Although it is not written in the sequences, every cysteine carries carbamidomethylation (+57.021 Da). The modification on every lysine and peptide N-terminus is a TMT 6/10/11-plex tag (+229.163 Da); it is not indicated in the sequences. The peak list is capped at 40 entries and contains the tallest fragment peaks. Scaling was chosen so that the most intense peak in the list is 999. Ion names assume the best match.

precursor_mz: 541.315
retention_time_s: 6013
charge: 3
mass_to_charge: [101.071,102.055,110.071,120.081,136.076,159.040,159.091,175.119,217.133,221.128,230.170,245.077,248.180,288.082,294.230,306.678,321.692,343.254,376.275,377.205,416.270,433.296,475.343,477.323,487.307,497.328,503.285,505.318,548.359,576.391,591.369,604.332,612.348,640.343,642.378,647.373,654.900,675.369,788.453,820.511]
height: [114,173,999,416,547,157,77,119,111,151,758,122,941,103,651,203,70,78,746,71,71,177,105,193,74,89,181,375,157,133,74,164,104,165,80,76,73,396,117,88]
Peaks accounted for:
| m/z | ion |
|---|---|
| 230.170 | cleaved tag |
| 376.275 | y1+ |
| 675.369 | b5+ |
| 477.323 | y2+ |
| 604.332 | b4+ |
| 548.359 | y3+ |
| 788.453 | b6+ |
| 101.071 | imm(Q) |
| 647.373 | a5+ |
| 416.270 | b2+ |
Assignment: SVMGALASQATK, very high
Modifications: only the fixed ones
Calculated mass: 1620.9275 Da
Intensity explained: 29%
Backbone bonds with an ion: 7 of 11
From protein: 26S proteasome non-ATPase regulatory subunit 4 (Psmd4, O35226)
Position in protein: 353-364
Measured neutral mass: 1620.923 Da
Order not fixed by the main ion series: S1-V2, M3-G4, A7-Q9

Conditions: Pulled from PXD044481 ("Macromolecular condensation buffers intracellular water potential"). Organism: Mus musculus. Sample details: material: primary lung fibroblasts; tmt channels: control, hypoosmotic, hyperosmotic, low temperature, high temperature (duplicates) mixed in one run. The protein sample was treated with trypsin for digestion. MS2 spectra: HCD, acquired on Q Exactive.